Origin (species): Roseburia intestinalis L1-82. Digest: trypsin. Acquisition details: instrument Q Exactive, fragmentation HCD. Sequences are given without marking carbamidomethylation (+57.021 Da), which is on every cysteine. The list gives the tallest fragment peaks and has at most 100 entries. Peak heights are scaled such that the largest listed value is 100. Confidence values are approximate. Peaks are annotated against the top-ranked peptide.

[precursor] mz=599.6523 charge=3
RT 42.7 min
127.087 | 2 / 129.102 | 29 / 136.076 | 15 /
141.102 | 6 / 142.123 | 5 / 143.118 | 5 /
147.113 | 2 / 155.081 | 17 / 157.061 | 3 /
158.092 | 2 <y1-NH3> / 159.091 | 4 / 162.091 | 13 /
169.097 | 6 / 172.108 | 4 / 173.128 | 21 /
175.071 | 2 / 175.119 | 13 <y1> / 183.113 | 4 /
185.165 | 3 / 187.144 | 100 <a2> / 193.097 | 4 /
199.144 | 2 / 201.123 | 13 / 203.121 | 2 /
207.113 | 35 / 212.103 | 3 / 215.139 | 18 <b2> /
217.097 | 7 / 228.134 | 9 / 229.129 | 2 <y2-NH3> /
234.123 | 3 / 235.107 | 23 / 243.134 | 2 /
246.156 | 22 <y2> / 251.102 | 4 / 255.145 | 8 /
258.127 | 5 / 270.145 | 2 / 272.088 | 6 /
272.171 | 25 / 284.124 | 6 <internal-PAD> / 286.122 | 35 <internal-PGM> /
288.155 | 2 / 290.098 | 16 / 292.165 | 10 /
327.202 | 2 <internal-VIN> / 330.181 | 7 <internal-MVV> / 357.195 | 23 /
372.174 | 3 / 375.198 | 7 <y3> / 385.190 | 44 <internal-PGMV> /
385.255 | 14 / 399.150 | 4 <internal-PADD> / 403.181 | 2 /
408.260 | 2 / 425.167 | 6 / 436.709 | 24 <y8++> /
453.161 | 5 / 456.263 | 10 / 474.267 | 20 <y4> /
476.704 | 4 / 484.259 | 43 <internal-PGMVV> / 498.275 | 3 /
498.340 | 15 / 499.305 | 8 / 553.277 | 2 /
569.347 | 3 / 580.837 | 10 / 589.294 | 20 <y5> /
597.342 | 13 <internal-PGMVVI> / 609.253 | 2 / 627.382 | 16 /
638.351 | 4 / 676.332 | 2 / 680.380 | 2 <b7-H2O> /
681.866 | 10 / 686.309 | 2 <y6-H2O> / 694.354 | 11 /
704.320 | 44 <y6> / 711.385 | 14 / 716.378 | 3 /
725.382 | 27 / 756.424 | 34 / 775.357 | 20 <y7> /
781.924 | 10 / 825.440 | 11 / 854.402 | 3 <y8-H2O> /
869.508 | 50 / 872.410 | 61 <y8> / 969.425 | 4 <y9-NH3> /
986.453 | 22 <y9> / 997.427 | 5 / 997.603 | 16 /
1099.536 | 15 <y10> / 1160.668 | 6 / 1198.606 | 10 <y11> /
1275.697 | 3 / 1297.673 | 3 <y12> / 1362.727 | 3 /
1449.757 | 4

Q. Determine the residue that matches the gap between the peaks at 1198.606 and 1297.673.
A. The residue mass of valine (V) is 99.068, which matches the gap of 99.067.

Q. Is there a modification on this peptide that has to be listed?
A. No modifications to list.

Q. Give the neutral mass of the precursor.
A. Using (m/z − 1.00728) × 3, the mass is 1795.935 Da.

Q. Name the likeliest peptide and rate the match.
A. TIPGMVVINPADDVEAR
Reliability: good

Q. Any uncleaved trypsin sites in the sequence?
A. No site was missed.

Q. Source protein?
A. 1-deoxy-D-xylulose-5-phosphate synthase (dxs_1, C7GFA2), residues 132 to 148.

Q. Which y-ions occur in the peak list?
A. y1, y2, y3, y4, y5, y6, y7, y8, y9, y10, y11 and y12.